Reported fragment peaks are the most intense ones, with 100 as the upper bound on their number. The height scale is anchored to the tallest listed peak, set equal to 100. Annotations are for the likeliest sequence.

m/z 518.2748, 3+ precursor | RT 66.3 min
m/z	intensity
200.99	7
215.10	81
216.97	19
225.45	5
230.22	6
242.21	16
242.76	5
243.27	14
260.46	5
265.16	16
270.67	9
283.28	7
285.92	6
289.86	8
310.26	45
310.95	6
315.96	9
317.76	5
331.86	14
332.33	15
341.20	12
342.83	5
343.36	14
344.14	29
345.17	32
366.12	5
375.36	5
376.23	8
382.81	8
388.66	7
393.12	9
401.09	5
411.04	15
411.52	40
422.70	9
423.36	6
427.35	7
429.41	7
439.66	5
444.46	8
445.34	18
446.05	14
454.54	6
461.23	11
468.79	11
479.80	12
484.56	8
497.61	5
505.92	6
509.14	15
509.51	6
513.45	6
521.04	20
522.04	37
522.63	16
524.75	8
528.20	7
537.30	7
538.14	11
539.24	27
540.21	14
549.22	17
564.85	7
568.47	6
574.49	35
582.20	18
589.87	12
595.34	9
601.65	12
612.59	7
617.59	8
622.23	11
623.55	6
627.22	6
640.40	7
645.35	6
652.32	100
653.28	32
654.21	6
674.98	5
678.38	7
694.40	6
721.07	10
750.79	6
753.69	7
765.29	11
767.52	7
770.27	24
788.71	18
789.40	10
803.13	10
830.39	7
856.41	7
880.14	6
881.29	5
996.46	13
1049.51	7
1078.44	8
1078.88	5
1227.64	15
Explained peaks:
m/z 310.26: y2 +YK
m/z 411.52: y3 +T
m/z 539.24: y4 +Q
m/z 652.32: y5 +L
m/z 765.29: y6 +I
m/z 549.22: y9++ +TDD
m/z 215.10: b2 +TL
m/z 344.14: b3 +E
m/z 622.23: b11++
m/z 393.12: y3-H2O
m/z 770.27: b7-H2O
m/z 996.46: b9-H2O
m/z 653.28: y5 iso1
Top hit: TLEITDDILQTYK
Probability: 95%
Theoretical neutral mass: 1551.8032 Da
Matched intensity: 34%
Bond coverage: 8 of 12
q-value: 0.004

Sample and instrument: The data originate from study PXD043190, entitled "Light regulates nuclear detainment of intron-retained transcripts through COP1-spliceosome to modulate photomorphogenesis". The sample was sourced from Arabidopsis thaliana. The sample: genotype: DCS5 overexpression (YFP tag); treatment: immunoprecipitation bait DCS5 (YFP tag). The peptides come from proteins digested with trypsin. Fragmentation was carried out by HCD, with Orbitrap Fusion as the instrument. Fragment m/z values are accurate only to about 0.5.